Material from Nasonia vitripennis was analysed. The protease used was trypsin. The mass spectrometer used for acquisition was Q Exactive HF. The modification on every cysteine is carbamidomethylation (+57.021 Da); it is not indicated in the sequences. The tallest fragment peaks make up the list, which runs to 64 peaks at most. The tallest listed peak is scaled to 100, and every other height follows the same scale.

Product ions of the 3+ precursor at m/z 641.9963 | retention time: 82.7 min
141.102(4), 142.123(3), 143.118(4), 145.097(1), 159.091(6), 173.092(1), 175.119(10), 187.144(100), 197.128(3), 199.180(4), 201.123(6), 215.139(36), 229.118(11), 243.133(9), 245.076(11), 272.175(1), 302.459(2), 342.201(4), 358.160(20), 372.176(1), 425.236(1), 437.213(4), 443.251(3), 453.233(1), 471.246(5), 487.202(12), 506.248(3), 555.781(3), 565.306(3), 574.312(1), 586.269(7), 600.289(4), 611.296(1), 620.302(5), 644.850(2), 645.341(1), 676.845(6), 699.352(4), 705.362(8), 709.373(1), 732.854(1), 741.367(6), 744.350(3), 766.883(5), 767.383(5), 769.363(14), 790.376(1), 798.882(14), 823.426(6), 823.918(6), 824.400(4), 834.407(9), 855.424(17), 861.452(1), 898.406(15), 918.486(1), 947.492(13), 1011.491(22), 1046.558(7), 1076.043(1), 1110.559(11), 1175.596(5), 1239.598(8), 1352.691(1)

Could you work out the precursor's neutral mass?
1922.967 Da = 3 × (m/z − 1.00728).

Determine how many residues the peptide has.
16 amino acid residues.

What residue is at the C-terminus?
Arginine (R)

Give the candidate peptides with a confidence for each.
{"TLIDELEVIEGM[Oxidation]KFDR": "near certain, 99%"}

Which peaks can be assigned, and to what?
175.12 = y(1)+ | 187.14 = a(2)+ | 197.13 = b(2)-H2O+ | 201.12 = int(ID-CO) | 215.14 = b(2)+ | 229.12 = int(ID) | 243.13 = int(EL) | 245.08 = int(DE) | 342.20 = int(LID) | 358.16 = int(IDE) | 372.18 = int(ELE) | 425.24 = b(4)-H2O+ | 437.21 = y(3)+ | 443.25 = b(4)+ | 471.25 = int(LIDE) | 487.20 = int(DELE) | 506.25 = y(8)++ | 555.78 = y(9)++ | 565.31 = y(4)+ | 611.30 = y(10)-H2O++ | 620.30 = y(10)++ | 644.85 = y(11)-CH4SO++ | 676.85 = y(11)++ | 705.36 = y(6)-CH4SO+ | 732.85 = y(12)-NH3++ | 741.37 = y(12)++ | 766.88 = y(13)-CH4SO++ | 767.38 = y(13)-CH4SO++ M+1 | 769.36 = y(6)+ | 798.88 = y(13)++ | 823.43 = y(14)-CH4SO++ | 834.41 = y(7)-CH4SO+ | 855.42 = y(14)++ | 898.41 = y(7)+ | 947.49 = y(8)-CH4SO+ | 1011.49 = y(8)+ | 1046.56 = y(9)-CH4SO+ | 1110.56 = y(9)+ | 1175.60 = y(10)-CH4SO+ | 1239.60 = y(10)+ | 1352.69 = y(11)+